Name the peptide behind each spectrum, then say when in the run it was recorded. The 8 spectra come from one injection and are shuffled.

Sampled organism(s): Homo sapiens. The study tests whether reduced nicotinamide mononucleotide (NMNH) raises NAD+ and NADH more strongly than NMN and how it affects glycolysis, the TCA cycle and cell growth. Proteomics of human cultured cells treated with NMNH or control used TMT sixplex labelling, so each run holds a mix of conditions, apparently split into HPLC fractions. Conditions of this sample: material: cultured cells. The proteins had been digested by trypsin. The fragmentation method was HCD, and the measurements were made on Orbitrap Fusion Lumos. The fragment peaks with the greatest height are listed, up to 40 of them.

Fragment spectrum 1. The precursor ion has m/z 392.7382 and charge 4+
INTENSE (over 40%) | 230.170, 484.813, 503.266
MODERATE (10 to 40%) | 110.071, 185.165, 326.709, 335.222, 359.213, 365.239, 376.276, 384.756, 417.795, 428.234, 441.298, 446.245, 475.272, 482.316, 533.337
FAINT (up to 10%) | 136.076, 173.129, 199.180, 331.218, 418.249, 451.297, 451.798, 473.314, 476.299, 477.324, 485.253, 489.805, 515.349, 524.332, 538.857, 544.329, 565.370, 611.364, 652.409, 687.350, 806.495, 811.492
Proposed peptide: (+229.16)-ESGPSIVHRK(+229.16)
How sure: 0.99
Peaks accounted for:
110.071 imm. H
230.170 intact tag
326.709 y3-NH3 2+
331.218 a1
335.222 y3 2+
359.213 b1
376.276 y1
384.756 y4 2+
418.249 a2
428.234 b2-H2O
441.298 y5 2+
446.245 b2
475.272 a3
476.299 y6-NH3 2+
484.813 y6 2+
485.253 b3-H2O
503.266 b3
515.349 y2-NH3
524.332 y7-H2O 2+
533.337 y7 2+
652.409 y3-NH3
687.350 b5
Retention time: 23.8 min

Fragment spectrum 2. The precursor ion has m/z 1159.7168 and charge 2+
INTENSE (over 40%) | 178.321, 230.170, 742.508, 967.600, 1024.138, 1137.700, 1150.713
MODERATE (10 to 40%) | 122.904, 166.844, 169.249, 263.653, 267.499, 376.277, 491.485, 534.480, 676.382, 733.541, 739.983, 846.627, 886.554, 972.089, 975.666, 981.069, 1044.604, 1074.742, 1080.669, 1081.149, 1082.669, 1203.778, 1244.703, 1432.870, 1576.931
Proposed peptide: TGLIK(+229.16)GSGTAEVELK(+229.16)K(+229.16)
How sure: 0.99
Peaks accounted for:
230.170 intact tag
376.277 y1
733.541 y2
742.508 b5
846.627 y3
886.554 b7
967.600 y12 2+
972.089 b15 2+
975.666 y4
1024.138 y13 2+
1044.604 b9
1074.742 y5
1080.669 y14 2+
1150.713 parent-H2O 2+
1203.778 y6
1244.703 b11
1432.870 y9
1576.931 y11
Retention time: 43.3 min

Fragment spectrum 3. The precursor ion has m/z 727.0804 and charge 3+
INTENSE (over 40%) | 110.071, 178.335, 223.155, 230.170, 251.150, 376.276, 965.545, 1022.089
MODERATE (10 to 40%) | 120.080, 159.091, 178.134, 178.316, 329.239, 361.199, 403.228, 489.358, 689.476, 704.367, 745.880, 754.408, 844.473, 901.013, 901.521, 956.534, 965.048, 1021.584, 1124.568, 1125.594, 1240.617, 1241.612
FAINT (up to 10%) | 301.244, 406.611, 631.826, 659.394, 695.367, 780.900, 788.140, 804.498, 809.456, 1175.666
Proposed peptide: HLQLAIRGDEELDSLIK(+229.16)
How sure: 0.99
Peaks accounted for:
110.071 imm. H
223.155 a2
230.170 intact tag
251.150 b2
361.199 b3-H2O
376.276 y1
489.358 y2
631.826 b11 2+
659.394 b6-NH3
689.476 y4
745.880 b13 2+
804.498 y5
844.473 y13 2+
901.013 y14 2+
956.534 y15-NH3 2+
965.048 y15 2+
1021.584 y16 2+
1022.089 y16 2+ M+1
1175.666 y8
Retention time: 64.3 min

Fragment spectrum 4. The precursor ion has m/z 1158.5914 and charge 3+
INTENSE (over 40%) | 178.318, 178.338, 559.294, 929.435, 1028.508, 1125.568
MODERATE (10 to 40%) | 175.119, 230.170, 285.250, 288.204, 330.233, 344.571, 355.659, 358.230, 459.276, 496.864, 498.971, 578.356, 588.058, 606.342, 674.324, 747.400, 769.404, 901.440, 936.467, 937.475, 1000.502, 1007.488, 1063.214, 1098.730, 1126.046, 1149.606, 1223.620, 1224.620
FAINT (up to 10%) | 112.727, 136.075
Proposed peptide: (+229.16)-QTFYC(+57.02)VPVPGESTWVK(+229.16)EAYVN(+0.98)ANQAR
How sure: 0.98
Peaks accounted for:
136.075 imm. Y
175.119 y1
230.170 intact tag
330.233 a1
358.230 b1
459.276 b2
559.294 y5
578.356 a3
606.342 b3
674.324 y6
747.400 y11 2+
769.404 b4
901.440 a5
929.435 b5
936.467 y8
937.475 y8 M+1
1007.488 y9
1028.508 b6
1125.568 b7
1223.620 y20 2+
1224.620 b8
Retention time: 78.8 min

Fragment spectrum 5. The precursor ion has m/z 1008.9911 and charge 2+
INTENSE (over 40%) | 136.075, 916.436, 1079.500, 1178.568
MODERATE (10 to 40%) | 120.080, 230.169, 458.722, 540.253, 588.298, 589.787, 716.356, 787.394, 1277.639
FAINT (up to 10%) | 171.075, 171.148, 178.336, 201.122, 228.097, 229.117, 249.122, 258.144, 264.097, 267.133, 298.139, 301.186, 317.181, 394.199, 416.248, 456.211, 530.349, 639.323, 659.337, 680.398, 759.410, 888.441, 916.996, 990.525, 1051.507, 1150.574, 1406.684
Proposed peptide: (+229.16)-WGDAGAEYVVESTGVFT
How sure: 0.99
Peaks accounted for:
120.080 imm. F
136.075 imm. Y
201.122 internal VE-CO
229.117 internal VE
230.169 intact tag
249.122 y2-H2O
258.144 internal TGV
267.133 y2
416.248 b1
588.298 b3
659.337 b4
716.356 b5
787.394 b6
888.441 a7
916.436 b7
1051.507 a8
1079.500 b8
1150.574 a9
1178.568 b9
1277.639 b10
1406.684 b11
Retention time: 101.9 min

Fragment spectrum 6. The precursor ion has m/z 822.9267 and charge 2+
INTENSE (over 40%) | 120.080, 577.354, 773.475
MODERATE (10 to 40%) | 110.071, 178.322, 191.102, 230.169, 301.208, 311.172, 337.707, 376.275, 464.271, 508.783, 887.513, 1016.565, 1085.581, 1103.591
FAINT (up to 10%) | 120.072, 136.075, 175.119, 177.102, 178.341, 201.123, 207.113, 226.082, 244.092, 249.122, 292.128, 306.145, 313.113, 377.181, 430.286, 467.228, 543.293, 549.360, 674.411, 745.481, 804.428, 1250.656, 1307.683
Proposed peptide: (+229.16)-AYLPVNESFGFTA
How sure: 0.99
Peaks accounted for:
120.080 imm. F
136.075 imm. Y
191.102 y2
226.082 internal NE-H2O
230.169 intact tag
244.092 internal NE
249.122 internal FT
292.128 internal SFG
301.208 b1
306.145 internal GFT
311.172 internal PVN
377.181 y4-H2O
464.271 b2
549.360 a3
577.354 b3
674.411 b4
745.481 a5
773.475 b5
887.513 b6
1016.565 b7
1085.581 b8-H2O
1103.591 b8
1250.656 b9
1307.683 b10
Retention time: 93.5 min

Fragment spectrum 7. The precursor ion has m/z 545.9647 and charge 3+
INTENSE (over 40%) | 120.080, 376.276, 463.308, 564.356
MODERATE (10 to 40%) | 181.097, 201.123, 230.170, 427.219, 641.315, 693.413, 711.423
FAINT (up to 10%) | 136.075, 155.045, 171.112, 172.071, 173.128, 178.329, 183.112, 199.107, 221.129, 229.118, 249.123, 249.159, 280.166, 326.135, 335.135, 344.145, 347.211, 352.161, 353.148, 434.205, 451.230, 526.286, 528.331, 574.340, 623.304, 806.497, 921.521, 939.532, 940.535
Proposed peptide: GNPTVEVDLFTSK(+229.16)
How sure: 0.99
Peaks accounted for:
120.080 imm. F
155.045 b2-NH3
171.112 internal PT-CO
172.071 b2
173.128 internal TV-CO
181.097 internal PT-H2O
183.112 internal TV-H2O
199.107 internal PT
201.123 internal TV
221.129 internal FT-CO
229.118 internal VE
230.170 intact tag
249.123 internal FT
326.135 internal EVD-H2O
344.145 internal EVD
347.211 y4-H2O 2+
352.161 b4-H2O
353.148 b4-NH3
376.276 y1
427.219 internal PTVE
451.230 b5-H2O
463.308 y2
526.286 internal PTVEV
564.356 y3
641.315 internal PTVEVD
693.413 y4-H2O
711.423 y4
806.497 y5-H2O
921.521 y6-H2O
939.532 y6
940.535 y6 M+1
Retention time: 63.8 min

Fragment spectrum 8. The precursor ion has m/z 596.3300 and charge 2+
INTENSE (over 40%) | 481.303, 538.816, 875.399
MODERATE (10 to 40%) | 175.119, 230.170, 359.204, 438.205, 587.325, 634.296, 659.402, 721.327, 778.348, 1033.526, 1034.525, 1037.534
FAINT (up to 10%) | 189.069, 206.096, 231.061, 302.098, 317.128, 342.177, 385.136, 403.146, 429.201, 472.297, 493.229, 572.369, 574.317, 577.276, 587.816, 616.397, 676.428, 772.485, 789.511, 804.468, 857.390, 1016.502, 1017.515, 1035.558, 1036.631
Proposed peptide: DDATLSGK(+229.16)R
How sure: 0.99
Peaks accounted for:
175.119 y1
230.170 intact tag
231.061 b2
302.098 b3
385.136 b4-H2O
403.146 b4
472.297 y7-H2O 2+
481.303 y7 2+
538.816 y8 2+
572.369 y3-NH3
587.325 parent-H2O 2+
587.816 parent-NH3 2+
659.402 y4-NH3
676.428 y4
772.485 y5-NH3
789.511 y5
Retention time: 19.9 min